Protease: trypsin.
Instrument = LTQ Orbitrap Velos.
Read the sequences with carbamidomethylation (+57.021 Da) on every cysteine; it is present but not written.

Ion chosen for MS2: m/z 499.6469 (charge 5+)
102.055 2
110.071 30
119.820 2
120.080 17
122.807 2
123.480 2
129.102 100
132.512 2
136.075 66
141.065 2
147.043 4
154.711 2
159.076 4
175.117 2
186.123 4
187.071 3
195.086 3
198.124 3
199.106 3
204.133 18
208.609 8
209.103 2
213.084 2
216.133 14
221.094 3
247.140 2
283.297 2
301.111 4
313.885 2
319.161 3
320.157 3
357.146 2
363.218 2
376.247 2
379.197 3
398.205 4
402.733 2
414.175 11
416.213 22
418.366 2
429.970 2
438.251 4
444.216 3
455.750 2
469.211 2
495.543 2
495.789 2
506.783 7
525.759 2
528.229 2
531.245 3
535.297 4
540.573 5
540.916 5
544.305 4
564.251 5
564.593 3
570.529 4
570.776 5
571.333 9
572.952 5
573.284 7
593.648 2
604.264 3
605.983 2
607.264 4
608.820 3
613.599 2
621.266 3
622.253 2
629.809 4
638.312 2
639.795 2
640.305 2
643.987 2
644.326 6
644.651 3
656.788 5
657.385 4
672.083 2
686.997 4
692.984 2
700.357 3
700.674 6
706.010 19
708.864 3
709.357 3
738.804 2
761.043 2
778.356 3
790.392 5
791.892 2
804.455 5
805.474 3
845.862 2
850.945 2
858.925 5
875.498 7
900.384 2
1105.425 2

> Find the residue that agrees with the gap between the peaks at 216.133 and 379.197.
Measured gap 163.064 versus residue mass 163.063: a match to tyrosine (Y).

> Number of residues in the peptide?
22 residues.

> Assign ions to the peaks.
{"y2": 204.133, "y3": 319.161, "y4": 416.213, "y4^2": 208.609, "y5": 544.305, "y6": 657.385, "y7": 804.455, "y7^2": 402.733, "y8": 875.498, "y8^2": 438.251, "y9^2": 506.783, "y10^2": 535.297, "y11^2": 608.820, "y13^2": 708.864, "y14^2": 790.392, "y15^2": 858.925, "y15^3": 572.952, "y16^3": 605.983, "y17^3": 643.987, "y18^3": 686.997, "y19^3": 706.010, "b2": 216.133, "b3": 379.197, "b10^2": 604.264, "b11^2": 639.795, "b14^3": 540.573, "b15^3": 564.251, "y1-H2O": 129.102, "y2-H2O": 186.123, "y4-H2O": 398.205, "y13-NH3^2": 700.357, "b2-H2O": 198.124, "b2-NH3": 199.106, "b9-NH3^2": 531.245, "int. GE-CO": 159.076, "int. GE": 187.071, "int. GH": 195.086, "int. HA": 209.103, "int. PD": 213.084, "int. GEN": 301.111, "E immonium": 102.055, "H immonium": 110.071, "F immonium": 120.080, "Y immonium": 136.075, "y15^3 isotope": 573.284}

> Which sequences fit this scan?
SKYGENVHYEAFGHAFIKPDGK
How sure: secure
Competing matches: nothing close

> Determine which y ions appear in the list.
y2, y3, y4, y5, y6, y7, y8, y9, y10, y11, y13, y14, y15, y16, y17, y18 and y19.

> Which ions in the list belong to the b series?
b2, b3, b10, b11, b14 and b15.

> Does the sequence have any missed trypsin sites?
Missed cleavages: 1; C-terminal to K2.